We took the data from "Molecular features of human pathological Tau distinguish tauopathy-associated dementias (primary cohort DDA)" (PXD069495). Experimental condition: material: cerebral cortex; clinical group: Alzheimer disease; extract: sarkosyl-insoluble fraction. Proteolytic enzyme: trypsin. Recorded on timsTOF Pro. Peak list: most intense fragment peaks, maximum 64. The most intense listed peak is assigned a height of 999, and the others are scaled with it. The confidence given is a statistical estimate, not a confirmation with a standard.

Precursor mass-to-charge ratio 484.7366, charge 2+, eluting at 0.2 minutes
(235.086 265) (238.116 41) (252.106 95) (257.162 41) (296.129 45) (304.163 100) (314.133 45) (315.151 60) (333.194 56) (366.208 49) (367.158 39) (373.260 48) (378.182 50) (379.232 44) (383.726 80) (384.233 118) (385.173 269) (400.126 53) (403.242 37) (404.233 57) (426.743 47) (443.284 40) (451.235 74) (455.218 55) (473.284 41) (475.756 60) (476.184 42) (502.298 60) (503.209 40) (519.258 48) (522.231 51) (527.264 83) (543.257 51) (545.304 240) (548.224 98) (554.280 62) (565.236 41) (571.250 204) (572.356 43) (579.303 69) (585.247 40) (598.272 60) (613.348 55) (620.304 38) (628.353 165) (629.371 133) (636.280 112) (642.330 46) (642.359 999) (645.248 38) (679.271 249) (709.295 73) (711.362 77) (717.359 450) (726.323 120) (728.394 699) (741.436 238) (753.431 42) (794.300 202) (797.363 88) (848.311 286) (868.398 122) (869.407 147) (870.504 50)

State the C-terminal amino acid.
Residue: lysine (K).

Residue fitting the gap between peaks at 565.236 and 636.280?
Observed difference: 71.044. Matching residue: alanine (A). Residue mass: 71.037.

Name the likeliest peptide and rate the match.
1. NHPTDAWK (confidence 98%)

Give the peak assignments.
| m/z | ion |
|---|---|
| 235.09 | b(2)-NH3 |
| 252.11 | b(2) |
| 333.19 | y(2) |
| 404.23 | y(3) |
| 519.26 | y(4) |
| 565.24 | b(5) |
| 620.30 | y(5) |
| 636.28 | b(6) |
| 717.36 | y(6) |